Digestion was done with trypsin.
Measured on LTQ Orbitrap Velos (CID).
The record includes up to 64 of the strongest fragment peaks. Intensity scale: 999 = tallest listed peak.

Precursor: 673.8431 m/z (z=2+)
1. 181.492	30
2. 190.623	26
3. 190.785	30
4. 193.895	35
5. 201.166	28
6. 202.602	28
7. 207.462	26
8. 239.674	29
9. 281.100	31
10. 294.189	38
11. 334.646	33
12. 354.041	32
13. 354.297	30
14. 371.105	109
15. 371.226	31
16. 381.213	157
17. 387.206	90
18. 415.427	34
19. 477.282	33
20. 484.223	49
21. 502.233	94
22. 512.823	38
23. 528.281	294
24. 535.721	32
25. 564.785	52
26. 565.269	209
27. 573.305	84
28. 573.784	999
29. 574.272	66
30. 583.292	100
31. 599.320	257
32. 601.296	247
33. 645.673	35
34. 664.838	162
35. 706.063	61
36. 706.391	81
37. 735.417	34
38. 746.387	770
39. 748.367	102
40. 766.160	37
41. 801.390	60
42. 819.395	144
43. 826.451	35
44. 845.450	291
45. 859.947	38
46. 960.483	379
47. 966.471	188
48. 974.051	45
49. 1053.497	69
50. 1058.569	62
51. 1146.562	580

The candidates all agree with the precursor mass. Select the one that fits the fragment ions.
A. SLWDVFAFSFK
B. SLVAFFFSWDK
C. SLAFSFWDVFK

Answer: A
Series b and y, matched ions: 15 for A, 3 for B and 3 for C.

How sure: secure
Peak identities: 381.213 y3 | 387.206 b3 | 484.223 b4-18 | 502.233 b4 | 528.281 y4 | 564.785 y9-18^2 | 565.269 y9-17^2 | 573.305 a5 | 573.784 y9^2 | 583.292 b5-18 | 599.320 y5 | 601.296 b5 | 664.838 prec-18^2 | 746.387 y6 | 748.367 b6 | 801.390 b7-18 | 819.395 b7 | 845.450 y7 | 960.483 y8 | 966.471 b8 | 1053.497 b9 | 1146.562 y9